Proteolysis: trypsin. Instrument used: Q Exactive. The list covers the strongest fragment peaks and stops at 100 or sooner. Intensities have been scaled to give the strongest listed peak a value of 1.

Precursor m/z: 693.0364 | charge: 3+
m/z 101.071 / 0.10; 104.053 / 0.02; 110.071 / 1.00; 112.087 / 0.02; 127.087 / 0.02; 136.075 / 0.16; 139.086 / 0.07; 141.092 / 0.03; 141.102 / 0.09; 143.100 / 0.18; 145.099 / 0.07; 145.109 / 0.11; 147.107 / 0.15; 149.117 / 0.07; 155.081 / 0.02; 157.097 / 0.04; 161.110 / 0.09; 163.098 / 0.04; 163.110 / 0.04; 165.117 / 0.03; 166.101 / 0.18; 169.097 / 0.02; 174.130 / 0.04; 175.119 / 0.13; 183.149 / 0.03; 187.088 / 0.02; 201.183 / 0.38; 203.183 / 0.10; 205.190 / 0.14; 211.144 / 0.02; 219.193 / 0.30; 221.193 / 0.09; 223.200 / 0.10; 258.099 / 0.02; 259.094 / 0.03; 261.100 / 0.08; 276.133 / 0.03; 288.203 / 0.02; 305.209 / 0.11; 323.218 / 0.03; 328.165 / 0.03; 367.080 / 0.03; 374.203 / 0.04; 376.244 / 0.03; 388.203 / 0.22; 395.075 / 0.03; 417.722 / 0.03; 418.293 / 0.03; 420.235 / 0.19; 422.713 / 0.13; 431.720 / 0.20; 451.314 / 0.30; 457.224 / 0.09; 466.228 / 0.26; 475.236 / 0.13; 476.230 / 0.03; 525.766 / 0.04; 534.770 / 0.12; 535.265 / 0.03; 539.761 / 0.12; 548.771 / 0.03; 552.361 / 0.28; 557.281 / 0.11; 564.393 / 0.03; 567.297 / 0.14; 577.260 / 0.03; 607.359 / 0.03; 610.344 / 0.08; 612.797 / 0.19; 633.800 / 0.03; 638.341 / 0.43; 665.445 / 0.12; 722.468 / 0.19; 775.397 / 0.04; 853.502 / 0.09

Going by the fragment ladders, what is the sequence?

Precursor neutral mass is 2076.087 Da (m/z 693.0364, charge state 3+).

y series, reading in from the C-terminus, initial value water plus a proton (19.018):
y1 451.314: +432.296 = K(+304.21)
y2 552.361: +101.047 = T
y3 665.445: +113.084 = L/I
y4 722.468: +57.023 = G
y5 853.502: +131.034 = M
Whole peptide (MH+) minus the last y ion: 1223.59 = a stretch of undetermined residues

b ladder, starting at 1.007 for a proton, read from the N-terminus:
b1 420.235: +419.228 = D with the terminal +304.21
b2 567.297: +147.062 = F
b3 638.341: +71.044 = A
b4 775.397: +137.056 = H

Between the cleavages of b 775.397 and y 853.502, by the precursor mass: 449.20 = a stretch of undetermined residues

That gives (itraq8)-DFAH(449.20 Da)MGLTK(itraq8); these steps do not settle the rest. Mass does not tell L from I, so L stands for either.

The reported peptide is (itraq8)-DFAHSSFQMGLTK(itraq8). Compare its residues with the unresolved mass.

Gap 449.20 -> SSFQ (449.191)
Peptide mass: 2076.092 Da (calculated).

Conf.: 99%
Interpreted peaks:
immonium Q: 101.07
immonium M: 104.05
immonium H: 110.07
internal FQ: 276.13
tag ion: 305.21
b4++: 388.20
b1: 420.24
b5-H2O++: 422.71
b5++: 431.72
y1: 451.31
b6-H2O++: 466.23
b6++: 475.24
b7-H2O++: 539.76
b7++: 548.77
y2: 552.36
b2: 567.30
a3: 610.34
b8++: 612.80
b3: 638.34
y3: 665.45
y4: 722.47
b4: 775.40
y5: 853.50